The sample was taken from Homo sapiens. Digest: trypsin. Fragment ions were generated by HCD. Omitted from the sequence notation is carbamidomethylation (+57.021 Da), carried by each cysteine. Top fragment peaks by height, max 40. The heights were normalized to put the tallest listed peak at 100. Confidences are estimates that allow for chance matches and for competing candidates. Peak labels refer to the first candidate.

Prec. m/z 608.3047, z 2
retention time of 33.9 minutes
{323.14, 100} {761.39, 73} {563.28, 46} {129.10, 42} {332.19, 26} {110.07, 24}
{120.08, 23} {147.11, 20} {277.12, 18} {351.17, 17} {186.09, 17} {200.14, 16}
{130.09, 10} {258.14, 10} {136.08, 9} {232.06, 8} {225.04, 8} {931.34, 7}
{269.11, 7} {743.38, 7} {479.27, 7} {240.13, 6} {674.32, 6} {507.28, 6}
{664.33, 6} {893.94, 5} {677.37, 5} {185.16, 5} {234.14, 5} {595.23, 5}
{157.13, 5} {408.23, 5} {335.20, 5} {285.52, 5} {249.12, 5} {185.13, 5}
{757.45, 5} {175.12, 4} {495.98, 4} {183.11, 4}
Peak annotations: 147.11 y1, 234.14 y2, 335.20 y3, 563.28 y5, 664.33 y6, 761.39 y7, 129.10 y1-18, 130.09 y1-17, 743.38 y7-18, 323.14 b3-18
First choice: EPNLPTPMTSK isolated at M+1 (confidence 0.85) / EPN(deam)LPTPMTSK (confidence 0.05)
Deamidation and a 13C precursor both add about 1 Da.
Share of listed intensity explained: 53%